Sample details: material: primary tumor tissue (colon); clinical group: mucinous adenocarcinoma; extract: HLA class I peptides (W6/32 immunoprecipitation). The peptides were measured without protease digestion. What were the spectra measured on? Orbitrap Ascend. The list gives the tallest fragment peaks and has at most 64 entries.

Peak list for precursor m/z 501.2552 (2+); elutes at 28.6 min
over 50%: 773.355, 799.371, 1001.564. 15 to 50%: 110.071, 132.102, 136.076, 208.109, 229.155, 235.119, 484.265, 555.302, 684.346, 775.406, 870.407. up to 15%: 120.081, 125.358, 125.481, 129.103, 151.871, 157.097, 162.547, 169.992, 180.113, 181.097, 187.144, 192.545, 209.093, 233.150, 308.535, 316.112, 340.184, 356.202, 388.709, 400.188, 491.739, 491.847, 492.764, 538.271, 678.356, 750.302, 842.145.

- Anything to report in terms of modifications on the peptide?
  None.

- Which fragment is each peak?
  132.102 y1+ | 316.112 int AED | 356.202 b3+ | 400.188 b7++ | 484.265 b4+ | 538.271 b5-NH3+ | 555.302 b5+ | 684.346 b6+ | 799.371 b7+ | 870.407 b8+

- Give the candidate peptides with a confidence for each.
  RQAQAEDAL (99%)

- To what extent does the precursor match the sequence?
  The calculated m/z is 501.2542, so the error is +2.1 ppm.

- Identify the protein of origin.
  Centromere protein X (CENPX, A8MT69), residues 55 to 63.

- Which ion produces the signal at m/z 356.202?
  The signal at m/z 356.202 corresponds to b3+, namely the first 3 residues (RQA), charge 1+.

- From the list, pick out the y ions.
  y1.